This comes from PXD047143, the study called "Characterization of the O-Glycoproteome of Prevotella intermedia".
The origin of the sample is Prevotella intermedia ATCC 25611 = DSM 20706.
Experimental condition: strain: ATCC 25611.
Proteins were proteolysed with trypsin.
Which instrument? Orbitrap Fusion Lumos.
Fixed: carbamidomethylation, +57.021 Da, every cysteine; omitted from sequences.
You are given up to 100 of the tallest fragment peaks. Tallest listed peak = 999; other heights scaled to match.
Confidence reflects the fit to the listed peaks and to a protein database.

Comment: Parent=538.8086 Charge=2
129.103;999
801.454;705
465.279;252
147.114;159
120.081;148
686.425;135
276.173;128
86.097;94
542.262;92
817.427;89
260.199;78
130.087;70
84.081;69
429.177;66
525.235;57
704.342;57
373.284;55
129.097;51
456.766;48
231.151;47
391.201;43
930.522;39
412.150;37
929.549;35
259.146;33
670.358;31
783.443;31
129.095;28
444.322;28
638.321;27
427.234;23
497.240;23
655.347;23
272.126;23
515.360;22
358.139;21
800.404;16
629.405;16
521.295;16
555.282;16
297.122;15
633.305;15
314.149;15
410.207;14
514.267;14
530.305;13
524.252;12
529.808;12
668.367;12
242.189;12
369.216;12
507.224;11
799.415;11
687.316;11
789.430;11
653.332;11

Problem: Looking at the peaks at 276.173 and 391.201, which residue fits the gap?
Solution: The peaks are 115.028 apart, matching asparagine (N) with deamidation with residue mass 115.027.

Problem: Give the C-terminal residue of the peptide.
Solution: It is lysine (K).

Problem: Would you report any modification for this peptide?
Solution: Yes, this peptide has deamidation on N3.

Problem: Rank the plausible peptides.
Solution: {"FKN[Deamidated]GNAALIK": "99%"}

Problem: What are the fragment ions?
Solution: 84.081: immonium K-NH3 | 86.097: immonium L/I | 120.081: immonium F | 129.103: y1-H2O | 130.087: y1-NH3 | 147.114: y1 | 242.189: y2-H2O | 259.146: b2-NH3 | 260.199: y2 | 276.173: b2 | 314.149: GNAA internal | 358.139: N[Deamidated]GNA internal | 373.284: y3 | 391.201: b3 | 444.322: y4 | 456.766: y9-NH3(2+) | 465.279: y9(2+) | 515.360: y5 | 529.808: precursor-H2O(2+) | 530.305: precursor-NH3(2+) | 629.405: y6 | 633.305: b6 | 686.425: y7 | 687.316: b7-NH3 | 704.342: b7 | 789.430: a8 | 799.415: b8-H2O | 800.404: b8-NH3 | 801.454: y8 | 817.427: b8 | 929.549: y9

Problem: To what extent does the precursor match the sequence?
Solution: The calculated value is m/z 538.8086, and the resulting error is 0.0 ppm.

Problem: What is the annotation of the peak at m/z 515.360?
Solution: m/z 515.360 is due to y5, that is, the last 5 residues (AALIK), charge 1+.